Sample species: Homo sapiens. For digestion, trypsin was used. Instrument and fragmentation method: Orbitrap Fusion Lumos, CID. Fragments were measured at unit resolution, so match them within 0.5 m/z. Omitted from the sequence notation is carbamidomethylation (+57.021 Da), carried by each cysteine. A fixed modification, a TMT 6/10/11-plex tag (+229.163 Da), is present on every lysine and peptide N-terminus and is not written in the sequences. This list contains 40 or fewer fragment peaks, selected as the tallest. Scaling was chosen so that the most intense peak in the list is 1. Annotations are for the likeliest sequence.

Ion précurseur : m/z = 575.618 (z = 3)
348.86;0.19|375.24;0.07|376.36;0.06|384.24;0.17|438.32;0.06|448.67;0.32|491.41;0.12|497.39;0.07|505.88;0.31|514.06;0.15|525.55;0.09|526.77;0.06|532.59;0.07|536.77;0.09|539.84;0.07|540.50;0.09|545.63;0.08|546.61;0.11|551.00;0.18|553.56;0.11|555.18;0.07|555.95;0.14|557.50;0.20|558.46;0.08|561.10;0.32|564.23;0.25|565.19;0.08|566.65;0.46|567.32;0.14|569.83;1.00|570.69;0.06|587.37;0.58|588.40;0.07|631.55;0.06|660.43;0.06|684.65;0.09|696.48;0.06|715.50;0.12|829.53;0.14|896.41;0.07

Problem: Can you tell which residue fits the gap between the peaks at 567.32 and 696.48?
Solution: Taking the difference yields 129.16, in agreement with glutamate (E), residue mass 129.04.

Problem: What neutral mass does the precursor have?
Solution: M = (m/z − 1.00728) × 3 = 1723.832 Da.

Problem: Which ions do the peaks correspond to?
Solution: 375.24 (y3), 587.37 (y5), 715.50 (y6), 829.53 (y7), 438.32 (b2), 567.32 (b3), 696.48 (b4), 348.86 (b4^2+), 384.24 (b5^2+), 896.41 (b6), 448.67 (b6^2+), 505.88 (b7^2+), 561.10 (b8-18^2+), 588.40 (y5 13C)

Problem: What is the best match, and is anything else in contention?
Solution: AHEEAENQPDLSR
Probability: 0.99
Runners-up: -

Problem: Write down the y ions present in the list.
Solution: y3, y5, y6 and y7.

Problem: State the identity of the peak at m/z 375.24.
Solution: The ion y3 accounts for m/z 375.24: the last 3 residues (LSR), charge 1+.

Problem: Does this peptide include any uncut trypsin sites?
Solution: None present.